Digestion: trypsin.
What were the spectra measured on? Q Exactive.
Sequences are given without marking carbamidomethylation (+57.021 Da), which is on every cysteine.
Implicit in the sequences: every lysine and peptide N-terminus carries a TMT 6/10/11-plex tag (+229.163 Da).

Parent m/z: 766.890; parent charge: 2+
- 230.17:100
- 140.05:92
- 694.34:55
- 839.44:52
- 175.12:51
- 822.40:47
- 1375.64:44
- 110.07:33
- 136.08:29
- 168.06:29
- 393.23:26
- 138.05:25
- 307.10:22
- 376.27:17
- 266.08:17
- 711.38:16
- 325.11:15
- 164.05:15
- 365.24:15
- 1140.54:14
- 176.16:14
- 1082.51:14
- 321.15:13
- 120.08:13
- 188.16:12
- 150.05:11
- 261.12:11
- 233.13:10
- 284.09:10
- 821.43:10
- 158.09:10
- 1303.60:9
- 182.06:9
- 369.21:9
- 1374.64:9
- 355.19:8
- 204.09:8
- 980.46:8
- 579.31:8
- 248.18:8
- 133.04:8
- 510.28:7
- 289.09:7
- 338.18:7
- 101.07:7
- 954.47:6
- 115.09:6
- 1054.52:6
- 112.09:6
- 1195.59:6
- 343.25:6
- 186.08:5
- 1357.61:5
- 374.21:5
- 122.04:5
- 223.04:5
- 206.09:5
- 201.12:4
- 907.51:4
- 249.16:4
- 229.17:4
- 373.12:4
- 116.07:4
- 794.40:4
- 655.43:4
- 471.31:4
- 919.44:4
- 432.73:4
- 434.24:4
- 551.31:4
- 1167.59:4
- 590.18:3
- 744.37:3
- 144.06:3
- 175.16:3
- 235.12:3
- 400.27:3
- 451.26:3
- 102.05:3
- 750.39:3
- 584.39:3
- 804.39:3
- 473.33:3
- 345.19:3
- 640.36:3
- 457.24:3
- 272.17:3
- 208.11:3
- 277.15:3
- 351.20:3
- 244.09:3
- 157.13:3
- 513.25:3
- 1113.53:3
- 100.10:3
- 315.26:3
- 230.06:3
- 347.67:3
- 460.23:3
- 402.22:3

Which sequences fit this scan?
YWDQPYIYR
Posterior probability: 99%

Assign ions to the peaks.
mz,ion
175.12,y_1
338.18,y_2
451.26,y_3
711.38,y_5
839.44,y_6
954.47,y_7
1140.54,y_8
393.23,b_1
579.31,b_2
694.34,b_3
822.40,b_4
919.44,b_5
1082.51,b_6
1195.59,b_7
158.09,y_1-17
321.15,y_2-17
434.24,y_3-17
365.24,a_1
551.31,a_2
794.40,a_4
1054.52,a_6
374.21,int(PYI)
101.07,imm Q
112.09,imm R-17
136.08,imm Y
230.17,intact tag

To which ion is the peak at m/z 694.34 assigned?
m/z 694.34 is due to b_3, that is, the first 3 residues (YWD), charge 1+.

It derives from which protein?
Angiotensin-converting enzyme (NEMVEDRAFT_v1g190941, A7SKY7), residues 265 to 273.